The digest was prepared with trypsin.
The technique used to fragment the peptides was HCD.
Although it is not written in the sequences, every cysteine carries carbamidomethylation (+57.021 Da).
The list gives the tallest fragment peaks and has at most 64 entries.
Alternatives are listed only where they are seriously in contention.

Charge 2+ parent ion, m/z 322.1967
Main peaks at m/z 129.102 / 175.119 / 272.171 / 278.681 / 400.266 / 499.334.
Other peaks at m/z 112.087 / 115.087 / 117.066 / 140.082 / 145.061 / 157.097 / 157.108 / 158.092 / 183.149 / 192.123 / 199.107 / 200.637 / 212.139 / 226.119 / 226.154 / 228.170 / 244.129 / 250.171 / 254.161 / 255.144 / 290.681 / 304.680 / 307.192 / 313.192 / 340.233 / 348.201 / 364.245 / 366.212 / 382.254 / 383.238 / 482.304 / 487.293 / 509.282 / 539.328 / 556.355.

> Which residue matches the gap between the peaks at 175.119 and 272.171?
The spacing of 97.052 matches proline (P), whose residue mass is 97.053.

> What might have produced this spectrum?
- SGVKPR [0.99]

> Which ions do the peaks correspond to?
ion	m/z
immonium R-NH3	112.087
a2	117.066
int. GV-CO	129.102
b2	145.061
int. GV	157.097
y1-H2O	157.108
y1-NH3	158.092
y1	175.119
b3-H2O	226.119
int. KP	226.154
int. VK	228.170
b3	244.129
y4++	250.171
y2-H2O	254.161
y2-NH3	255.144
y2	272.171
y5++	278.681
prec-H2O++	313.192
y3-H2O	382.254
y3-NH3	383.238
y3	400.266
y4-NH3	482.304
y4	499.334
y5-NH3	539.328
y5	556.355

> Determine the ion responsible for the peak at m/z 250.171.
m/z 250.171 is due to y4++, that is, the last 4 residues (VKPR), charge 2+.

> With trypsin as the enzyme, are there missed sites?
It has none.

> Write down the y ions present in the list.
y1, y2, y3, y4 and y5.